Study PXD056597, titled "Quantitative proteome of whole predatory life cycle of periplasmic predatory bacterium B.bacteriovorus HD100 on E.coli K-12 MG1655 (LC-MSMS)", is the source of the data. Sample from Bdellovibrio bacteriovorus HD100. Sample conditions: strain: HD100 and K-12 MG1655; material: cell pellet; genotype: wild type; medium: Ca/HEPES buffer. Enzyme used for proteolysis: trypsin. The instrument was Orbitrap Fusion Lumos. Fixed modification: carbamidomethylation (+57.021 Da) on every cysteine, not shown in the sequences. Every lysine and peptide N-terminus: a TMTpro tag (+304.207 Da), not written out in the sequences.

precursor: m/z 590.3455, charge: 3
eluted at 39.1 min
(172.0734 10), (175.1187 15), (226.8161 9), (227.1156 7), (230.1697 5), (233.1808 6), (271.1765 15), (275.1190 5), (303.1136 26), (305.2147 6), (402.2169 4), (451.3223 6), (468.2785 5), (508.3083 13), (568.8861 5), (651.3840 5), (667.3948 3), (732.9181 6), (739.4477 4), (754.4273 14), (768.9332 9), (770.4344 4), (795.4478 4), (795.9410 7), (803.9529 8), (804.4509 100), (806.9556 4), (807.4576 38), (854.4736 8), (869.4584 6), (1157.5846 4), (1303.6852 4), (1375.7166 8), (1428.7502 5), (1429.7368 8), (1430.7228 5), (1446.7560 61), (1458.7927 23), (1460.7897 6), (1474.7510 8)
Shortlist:
- YKDSSEK: 90%
PTMs: only the fixed ones; Elemental formula: C60[13C]21H132N12[15N]6O24; Theoretical neutral mass: 1768.0189 Da; Explained intensity: 12%; Backbone bonds with an ion: 5 of 6; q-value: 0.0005; Protein match: Uncharacterized protein (Bd0401, Q6MQQ9); Location: 331-337; Species: Bdellovibrio bacteriovorus
Assigned peaks: 305.2147 (tag ion), 451.3223 (y1), 468.2785 (b1), 508.3083 (b3 2+), 651.3840 (y6 2+), 667.3948 (y3), 754.4273 (y4), 869.4584 (y5)